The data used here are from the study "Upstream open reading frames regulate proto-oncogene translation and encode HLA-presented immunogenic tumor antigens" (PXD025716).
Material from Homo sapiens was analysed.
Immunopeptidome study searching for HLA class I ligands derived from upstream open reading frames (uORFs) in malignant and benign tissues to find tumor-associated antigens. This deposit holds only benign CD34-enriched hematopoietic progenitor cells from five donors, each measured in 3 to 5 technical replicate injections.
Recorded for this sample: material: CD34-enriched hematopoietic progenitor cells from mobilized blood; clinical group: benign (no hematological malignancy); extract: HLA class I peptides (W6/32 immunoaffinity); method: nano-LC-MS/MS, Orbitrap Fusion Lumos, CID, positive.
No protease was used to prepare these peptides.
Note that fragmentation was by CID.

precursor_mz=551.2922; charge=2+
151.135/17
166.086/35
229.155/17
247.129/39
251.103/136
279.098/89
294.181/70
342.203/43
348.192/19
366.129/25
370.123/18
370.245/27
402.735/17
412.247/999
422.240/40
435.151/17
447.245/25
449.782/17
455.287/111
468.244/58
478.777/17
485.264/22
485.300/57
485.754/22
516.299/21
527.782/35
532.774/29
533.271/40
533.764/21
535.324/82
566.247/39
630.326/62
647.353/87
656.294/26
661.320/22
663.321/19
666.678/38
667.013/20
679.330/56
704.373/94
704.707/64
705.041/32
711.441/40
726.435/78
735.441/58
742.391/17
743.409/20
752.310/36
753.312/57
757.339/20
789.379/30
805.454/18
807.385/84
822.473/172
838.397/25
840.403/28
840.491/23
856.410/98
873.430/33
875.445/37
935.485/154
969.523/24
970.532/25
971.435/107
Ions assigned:
m/z 229.155: y2
m/z 516.299: y4
m/z 726.435: y6
m/z 412.247: y7++
m/z 279.098: b2
m/z 742.391: b6
m/z 873.430: b7
m/z 969.523: y8-NH3
m/z 485.264: y8-NH3++
m/z 856.410: b7-NH3
m/z 251.103: a2
m/z 970.532: y8-NH3 13C
Likeliest peptide: DYPPLRMPI, 0.99
PTMs: none
Theoretical neutral mass: 1100.5689 Da
Intensity explained: 40%
Neutral mass: 1100.570 Da
Residues the ladder does not order: D1-Y2, P4-L5, P8-I9
Probable second peptide in the scan: DYSSILQKF [z=2] - y1 166.086, y2 294.181, b3 366.129, y3 422.240, y4 535.324, b5 566.247, b6 679.330, y6 735.441, b7 807.385, y7 822.473, b8 935.485